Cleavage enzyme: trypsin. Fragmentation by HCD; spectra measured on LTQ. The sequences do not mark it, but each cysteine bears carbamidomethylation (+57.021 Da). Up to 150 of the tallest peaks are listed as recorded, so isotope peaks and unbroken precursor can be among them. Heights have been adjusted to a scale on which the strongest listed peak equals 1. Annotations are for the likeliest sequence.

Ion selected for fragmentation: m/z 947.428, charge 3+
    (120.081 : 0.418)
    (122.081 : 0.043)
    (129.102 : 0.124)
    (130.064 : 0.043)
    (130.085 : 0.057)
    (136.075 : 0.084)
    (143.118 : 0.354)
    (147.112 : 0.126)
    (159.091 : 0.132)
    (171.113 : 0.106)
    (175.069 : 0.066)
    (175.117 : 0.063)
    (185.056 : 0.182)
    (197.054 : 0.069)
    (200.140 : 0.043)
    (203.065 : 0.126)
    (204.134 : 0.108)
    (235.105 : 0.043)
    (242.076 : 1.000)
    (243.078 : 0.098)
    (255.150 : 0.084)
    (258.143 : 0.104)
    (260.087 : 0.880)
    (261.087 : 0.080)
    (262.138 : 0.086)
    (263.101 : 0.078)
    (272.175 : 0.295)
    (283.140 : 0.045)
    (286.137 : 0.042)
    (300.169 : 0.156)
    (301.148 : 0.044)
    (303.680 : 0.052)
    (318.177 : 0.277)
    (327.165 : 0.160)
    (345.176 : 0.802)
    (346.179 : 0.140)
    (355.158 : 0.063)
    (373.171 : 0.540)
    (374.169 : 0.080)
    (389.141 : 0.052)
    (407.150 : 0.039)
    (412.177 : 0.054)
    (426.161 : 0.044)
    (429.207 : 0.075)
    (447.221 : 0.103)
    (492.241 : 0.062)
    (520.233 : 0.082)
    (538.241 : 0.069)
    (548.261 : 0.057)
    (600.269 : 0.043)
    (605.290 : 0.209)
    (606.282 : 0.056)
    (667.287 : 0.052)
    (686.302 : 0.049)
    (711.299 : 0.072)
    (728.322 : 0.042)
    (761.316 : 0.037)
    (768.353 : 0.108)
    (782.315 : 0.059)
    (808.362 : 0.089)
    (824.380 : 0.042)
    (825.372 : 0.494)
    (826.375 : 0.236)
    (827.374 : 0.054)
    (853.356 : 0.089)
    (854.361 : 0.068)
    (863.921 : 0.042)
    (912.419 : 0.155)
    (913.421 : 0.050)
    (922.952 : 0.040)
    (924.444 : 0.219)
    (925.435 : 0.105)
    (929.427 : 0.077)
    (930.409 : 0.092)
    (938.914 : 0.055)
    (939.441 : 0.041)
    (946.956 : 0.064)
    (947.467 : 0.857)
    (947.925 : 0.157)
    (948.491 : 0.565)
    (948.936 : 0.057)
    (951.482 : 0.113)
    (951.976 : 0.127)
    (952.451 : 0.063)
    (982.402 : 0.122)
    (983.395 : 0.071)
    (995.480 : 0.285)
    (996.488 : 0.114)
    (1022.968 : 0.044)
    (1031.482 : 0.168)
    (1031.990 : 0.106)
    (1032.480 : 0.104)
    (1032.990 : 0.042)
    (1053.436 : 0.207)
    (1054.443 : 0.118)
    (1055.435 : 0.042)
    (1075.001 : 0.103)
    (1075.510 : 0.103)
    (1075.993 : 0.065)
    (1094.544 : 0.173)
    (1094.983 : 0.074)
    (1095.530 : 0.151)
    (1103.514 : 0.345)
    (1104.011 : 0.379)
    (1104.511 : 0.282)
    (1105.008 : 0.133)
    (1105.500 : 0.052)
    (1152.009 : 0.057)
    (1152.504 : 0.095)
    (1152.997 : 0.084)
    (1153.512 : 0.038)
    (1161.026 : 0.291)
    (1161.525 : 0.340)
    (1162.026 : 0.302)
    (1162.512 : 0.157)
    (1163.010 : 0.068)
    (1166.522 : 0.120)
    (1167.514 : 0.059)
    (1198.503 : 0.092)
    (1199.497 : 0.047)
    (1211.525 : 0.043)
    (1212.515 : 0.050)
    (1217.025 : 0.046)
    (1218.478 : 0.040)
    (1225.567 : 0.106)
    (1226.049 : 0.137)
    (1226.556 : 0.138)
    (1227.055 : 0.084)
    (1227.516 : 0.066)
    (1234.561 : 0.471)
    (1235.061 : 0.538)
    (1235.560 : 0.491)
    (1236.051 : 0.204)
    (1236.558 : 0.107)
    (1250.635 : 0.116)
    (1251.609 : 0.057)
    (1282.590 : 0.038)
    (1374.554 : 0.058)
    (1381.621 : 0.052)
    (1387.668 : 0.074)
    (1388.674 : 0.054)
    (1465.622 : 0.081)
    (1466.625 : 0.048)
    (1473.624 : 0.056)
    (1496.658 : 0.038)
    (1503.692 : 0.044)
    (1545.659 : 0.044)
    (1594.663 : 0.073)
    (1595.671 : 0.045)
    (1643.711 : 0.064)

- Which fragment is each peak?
  - 242.08: b3-H2O
- 260.09: b3
- 345.18: a4
- 373.17: b4
- 1235.06: y24++ 13C
- 825.37: y8
- 1235.56: y24++ 13C2
- 1234.56: y24++
- 120.08: F immonium
- 1104.01: y22++ 13C
- 143.12: internal-GI-CO
- 1103.51: y22++
- 1161.53: y23++ 13C
- 1162.03: y23++ 13C2
- 1161.03: y23++
- 995.48: y10
- 1104.51: y22++ 13C2
- 318.18: y3
- 826.38: y8 13C
- 924.44: y9
- 605.29: y6
- 1236.05: y24++ 13C3
- 185.06: b2-H2O
- 1094.54: y11
- 1031.48: y20++
- 300.17: y3-H2O
- 346.18: a4 13C
- 1226.56: y24-NH3++ 13C
- 1226.05: y24-NH3++
- 1105.01: y22++ 13C3
- 203.07: b2
- 147.11: y1
- 129.10: y1-H2O
- 1250.64: y13
- 996.49: y10 13C
- 204.13: y2
- 768.35: y7
- 1031.99: y20++ 13C
- 1225.57: y24-H2O++
- 171.11: internal-GI
- 258.14: internal-SGI
- 1075.51: y21++ 13C
- 1075.00: y21++
- 447.22: y4
- 243.08: b3-H2O 13C
- 1152.50: y23-NH3++
- 1153.00: y23-NH3++ 13C
- 1227.06: y24-NH3++ 13C2
- 136.08: Y immonium
- 520.23: b5
- 261.09: b3 13C
- 263.10: internal-FD
- 429.21: y4-H2O
- 175.07: a2
- 355.16: b4-H2O
- 492.24: a5
- 548.26: y5
- 1152.01: y23-H2O++
- 130.09: y1-NH3
- 827.37: y8 13C2
- 1022.97: y20-NH3++
- 301.15: y3-NH3
- 235.11: internal-FD-CO
- 863.92: y17-NH3++
- 922.95: y18++
- 1282.59: y25-NH3++
- 761.32: b8-H2O

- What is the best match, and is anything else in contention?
  #1 DSGIFDGSCGTQLDHGVVAVGYGTENGK, high, 99%

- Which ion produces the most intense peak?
  You are looking at b3-H2O at m/z 242.076, which corresponds to the first 3 residues (DSG), charge 1+ after loss of water.

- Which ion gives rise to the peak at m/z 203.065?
  That peak, m/z 203.065, is b2: the first 2 residues (DS), charge 1+.

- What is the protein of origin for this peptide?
  Cysteine proteinase RD21A (RD21A, P43297), residues 283 to 310 (not unique: other genes encoding it, 2).

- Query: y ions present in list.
  y1, y2, y3, y4, y5, y6, y7, y8, y9, y10, y11, y13, y18, y20, y21, y22, y23 and y24.